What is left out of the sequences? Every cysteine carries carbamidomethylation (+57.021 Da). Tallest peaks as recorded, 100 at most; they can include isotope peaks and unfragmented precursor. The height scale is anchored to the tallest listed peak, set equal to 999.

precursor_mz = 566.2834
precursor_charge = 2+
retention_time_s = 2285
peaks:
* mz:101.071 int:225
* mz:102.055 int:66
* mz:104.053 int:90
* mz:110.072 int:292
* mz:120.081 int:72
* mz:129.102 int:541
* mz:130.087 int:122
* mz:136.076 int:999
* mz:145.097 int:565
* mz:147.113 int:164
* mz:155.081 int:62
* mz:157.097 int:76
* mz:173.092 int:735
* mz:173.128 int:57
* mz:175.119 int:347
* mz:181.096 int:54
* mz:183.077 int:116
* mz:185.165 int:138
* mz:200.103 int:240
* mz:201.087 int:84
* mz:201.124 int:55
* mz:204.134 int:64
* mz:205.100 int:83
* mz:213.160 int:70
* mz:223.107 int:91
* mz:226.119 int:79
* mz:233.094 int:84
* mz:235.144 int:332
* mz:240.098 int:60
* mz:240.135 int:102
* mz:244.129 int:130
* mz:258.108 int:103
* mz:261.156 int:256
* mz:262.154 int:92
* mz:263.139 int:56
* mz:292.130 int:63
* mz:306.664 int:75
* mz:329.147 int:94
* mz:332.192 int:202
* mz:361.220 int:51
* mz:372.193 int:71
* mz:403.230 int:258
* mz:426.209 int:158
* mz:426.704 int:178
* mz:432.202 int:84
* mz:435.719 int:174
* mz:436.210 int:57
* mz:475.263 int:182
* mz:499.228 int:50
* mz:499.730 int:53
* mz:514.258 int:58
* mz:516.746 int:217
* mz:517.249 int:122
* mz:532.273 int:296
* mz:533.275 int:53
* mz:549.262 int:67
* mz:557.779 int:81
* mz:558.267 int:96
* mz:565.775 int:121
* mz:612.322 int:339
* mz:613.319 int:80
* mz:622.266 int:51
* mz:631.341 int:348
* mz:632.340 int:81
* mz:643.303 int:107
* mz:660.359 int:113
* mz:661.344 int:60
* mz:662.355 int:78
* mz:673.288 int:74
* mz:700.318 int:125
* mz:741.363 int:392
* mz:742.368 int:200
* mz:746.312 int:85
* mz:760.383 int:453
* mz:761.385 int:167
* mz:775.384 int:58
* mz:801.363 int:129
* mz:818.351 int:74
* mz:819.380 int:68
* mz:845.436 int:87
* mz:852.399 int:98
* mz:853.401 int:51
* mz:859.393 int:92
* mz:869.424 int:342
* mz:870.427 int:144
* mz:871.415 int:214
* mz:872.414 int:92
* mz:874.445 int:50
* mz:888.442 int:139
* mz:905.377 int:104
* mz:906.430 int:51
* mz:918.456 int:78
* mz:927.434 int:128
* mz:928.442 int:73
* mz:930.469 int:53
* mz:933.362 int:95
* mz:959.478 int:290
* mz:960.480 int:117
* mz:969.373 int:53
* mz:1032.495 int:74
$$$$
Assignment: TAAQEVEAAGGK - 99%
Modifications: none; Formula: C46H78N14O19; Calculated monoisotopic mass: 1130.5568 Da; Precursor mass error: -4.0 ppm; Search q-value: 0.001; Stretches of unproven order: T1-A2
Labelled peaks: 101.071 -> imm Q | 102.055 -> imm E | 129.102 -> y1-H2O | 130.087 -> y1-NH3 | 145.097 -> a2 | 147.113 -> y1 | 155.081 -> b2-H2O | 173.092 -> b2 | 200.103 -> internal AAG | 204.134 -> y2 | 226.119 -> b3-H2O | 244.129 -> b3 | 261.156 -> y3 | 329.147 -> internal AQE | 332.192 -> y4 | 403.230 -> y5 | 435.719 -> y9-H2O++ | 436.210 -> y9-NH3++ | 514.258 -> y6-H2O | 532.273 -> y6 | 533.275 -> y6 isotope | 631.341 -> y7 | 632.340 -> y7 isotope | 760.383 -> y8 | 761.385 -> y8 isotope | 871.415 -> b9 | 872.414 -> b9 isotope | 888.442 -> y9 | 959.478 -> y10 | 960.480 -> y10 isotope

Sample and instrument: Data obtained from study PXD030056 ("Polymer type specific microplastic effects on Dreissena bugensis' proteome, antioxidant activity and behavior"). The sample was sourced from Dreissena rostriformis bugensis. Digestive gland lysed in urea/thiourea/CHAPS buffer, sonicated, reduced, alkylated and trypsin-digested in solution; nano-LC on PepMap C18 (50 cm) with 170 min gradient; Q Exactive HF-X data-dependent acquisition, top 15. Sample conditions: material: digestive gland. Digestion of the proteins employed trypsin. Data acquired on Q Exactive HF-X.